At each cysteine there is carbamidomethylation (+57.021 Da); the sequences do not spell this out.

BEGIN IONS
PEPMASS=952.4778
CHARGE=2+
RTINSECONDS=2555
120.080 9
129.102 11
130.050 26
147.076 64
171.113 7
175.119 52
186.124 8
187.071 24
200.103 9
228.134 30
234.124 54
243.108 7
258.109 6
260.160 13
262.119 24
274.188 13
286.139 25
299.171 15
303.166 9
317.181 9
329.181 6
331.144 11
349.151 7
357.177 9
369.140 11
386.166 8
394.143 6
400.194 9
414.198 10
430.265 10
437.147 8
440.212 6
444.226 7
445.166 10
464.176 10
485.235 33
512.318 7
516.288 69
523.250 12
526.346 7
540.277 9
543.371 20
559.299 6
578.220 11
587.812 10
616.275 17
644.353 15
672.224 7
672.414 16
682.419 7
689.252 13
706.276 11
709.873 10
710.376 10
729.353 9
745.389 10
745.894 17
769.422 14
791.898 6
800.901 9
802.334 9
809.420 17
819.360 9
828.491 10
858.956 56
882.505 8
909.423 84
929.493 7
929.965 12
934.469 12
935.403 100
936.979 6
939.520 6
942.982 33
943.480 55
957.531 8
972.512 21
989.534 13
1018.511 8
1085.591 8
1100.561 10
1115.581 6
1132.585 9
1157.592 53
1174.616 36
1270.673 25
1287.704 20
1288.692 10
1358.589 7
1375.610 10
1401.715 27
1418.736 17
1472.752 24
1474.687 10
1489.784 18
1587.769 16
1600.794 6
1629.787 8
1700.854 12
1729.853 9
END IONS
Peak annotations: 175.119 is y1+ +R; 274.188 is y2+ +V; 543.371 is y4+ +LR; 672.414 is y5+ +E; 989.534 is y8+ +STE; 559.299 is y9++ +Q; 1174.616 is y10+ +G; 587.812 is y10++; 1287.704 is y11+ +L; 644.353 is y11++; 1418.736 is y12+ +M; 709.873 is y12++; 1489.784 is y13+ +A; 745.389 is y13++; 809.420 is y14++ +Q; 858.956 is y15++ +V; 187.071 is b2+ +GE; 286.139 is b3+ +V; 414.198 is b4+ +Q; 485.235 is b5+ +A; 616.275 is b6+ +M; 729.353 is b7+ +L; 1629.787 is b15+; 526.346 is y4-NH3+; 972.512 is y8-NH3+; 1100.561 is y9-NH3+; 1157.592 is y10-NH3+; 1270.673 is y11-NH3+; 1401.715 is y12-NH3+; 1472.752 is y13-NH3+; 800.901 is y14-NH3++; 942.982 is precursor-H2O++; 943.480 is precursor-NH3++; 171.113 is LG internal; 200.103 is QA internal; 228.134 is VQ internal; 299.171 is VQA internal; 331.144 is QAM internal; 357.177 is EVQ internal; 444.226 is QAML internal; 710.376 is y12++ iso1; 745.894 is y13++ iso1
Proposed sequence: GEVQAMLGQSTEELRVR picked at isotope +1 (confidence 90%)
Mods: none; Matched intensity: 48%; Cleavages seen: 12 of 16; Source protein: Apolipoprotein E (APOE, P02649); Species: Homo sapiens; Order not fixed by the main ion series: G1-E2, S10-E12, L14-R15

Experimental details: Sampled organism(s): Homo sapiens. Recorded for this sample: clinical group: histologically normal; time: fetal; material: testis; extract: basic reversed-phase peptide fractionation; method: basic reversed-phase fractionation, LTQ Orbitrap Elite; fraction: 01. Cleavage enzyme: trypsin. Fragmentation was carried out by HCD.